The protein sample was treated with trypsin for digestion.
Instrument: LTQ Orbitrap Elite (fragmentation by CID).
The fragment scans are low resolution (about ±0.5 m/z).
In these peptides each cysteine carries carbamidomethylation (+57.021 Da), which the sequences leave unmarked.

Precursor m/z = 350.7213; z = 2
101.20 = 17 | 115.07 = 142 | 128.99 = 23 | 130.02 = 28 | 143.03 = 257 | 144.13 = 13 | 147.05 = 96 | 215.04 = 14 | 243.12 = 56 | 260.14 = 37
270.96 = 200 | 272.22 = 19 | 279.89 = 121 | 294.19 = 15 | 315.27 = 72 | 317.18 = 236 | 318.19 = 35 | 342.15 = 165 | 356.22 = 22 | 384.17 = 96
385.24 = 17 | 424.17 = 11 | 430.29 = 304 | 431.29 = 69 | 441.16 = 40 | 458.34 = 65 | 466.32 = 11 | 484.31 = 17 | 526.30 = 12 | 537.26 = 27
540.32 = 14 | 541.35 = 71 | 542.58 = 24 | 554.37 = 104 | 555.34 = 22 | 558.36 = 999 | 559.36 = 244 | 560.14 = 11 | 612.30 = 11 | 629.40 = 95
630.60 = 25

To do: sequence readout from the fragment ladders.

From precursor m/z 350.7213 and charge 2+, the neutral mass comes to 699.428 Da.

y ions read from the C-terminal end; the starting point is water plus a proton (19.018):
y1 147.05: +128.03 = K/Q
y2 260.14: +113.09 = L/I
y3 317.18: +57.04 = G
y4 430.29: +113.11 = L/I
y5 558.36: +128.07 = K/Q
y6 629.40: +71.04 = A
Interval from the last y ion to the full peptide (MH+): 71.04 = A

The b-ion series, read from the N-terminus, with a start of 1.007 (one proton):
b2 143.03: +142.02 = possibly A + A
b3 270.96: +127.93 = K/Q
b4 384.17: +113.21 = L/I
b5 441.16: +56.99 = G
b6 554.37: +113.21 = L/I
End of the b ladder to MH+ - H2O: 128.05 = K/Q

The match is AAQLGIK (calculated mass 699.428 Da). The mass differences alone cannot distinguish L from I or K from Q.

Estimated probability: 0.99
Peak identities: y_1 = 147.05 | y_2 = 260.14 | y_3 = 317.18 | y_4 = 430.29 | y_5 = 558.36 | y_5++ = 279.89 | y_6 = 629.40 | y_6++ = 315.27 | b_2 = 143.03 | b_3 = 270.96 | b_4 = 384.17 | b_5 = 441.16 | b_6 = 554.37 | y_1-H2O = 128.99 | y_1-NH3 = 130.02 | y_5-NH3 = 541.35 | b_6-NH3 = 537.26 | a_2 = 115.07 | a_4 = 356.22 | b_4 M+1 = 385.24 | y_4 M+1 = 431.29 | b_6 M+1 = 555.34 | y_5 M+1 = 559.36 | y_6 M+1 = 630.60